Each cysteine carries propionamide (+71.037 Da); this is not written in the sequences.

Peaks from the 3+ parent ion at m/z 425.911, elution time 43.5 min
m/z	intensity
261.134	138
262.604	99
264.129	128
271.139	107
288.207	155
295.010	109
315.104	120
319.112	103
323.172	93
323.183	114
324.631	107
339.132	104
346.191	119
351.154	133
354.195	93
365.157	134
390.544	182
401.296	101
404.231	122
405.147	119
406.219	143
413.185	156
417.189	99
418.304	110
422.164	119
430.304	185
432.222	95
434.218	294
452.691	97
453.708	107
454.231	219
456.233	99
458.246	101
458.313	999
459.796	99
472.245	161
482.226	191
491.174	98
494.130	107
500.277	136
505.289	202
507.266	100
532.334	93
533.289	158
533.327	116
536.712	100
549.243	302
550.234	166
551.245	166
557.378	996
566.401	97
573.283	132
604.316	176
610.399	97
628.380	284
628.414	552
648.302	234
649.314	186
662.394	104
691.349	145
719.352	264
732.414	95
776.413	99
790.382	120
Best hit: DPHAQVAVGILR
Estimated confidence: leaning
Observed mass: 1274.711 Da
What each peak is: y4 (458.313), y5 (557.378), y6 (628.414), b5 (549.243), int PHAQ (434.218), b7 (719.352), b6 (648.302), y2 (288.207), a7 (691.349)

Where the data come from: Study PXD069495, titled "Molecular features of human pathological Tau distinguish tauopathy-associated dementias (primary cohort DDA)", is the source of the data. Source species: Homo sapiens. The sample: material: cerebral cortex; clinical group: Alzheimer disease; extract: sarkosyl-insoluble fraction. Digestion of the proteins employed trypsin. The mass spectrometer used for acquisition was timsTOF Pro.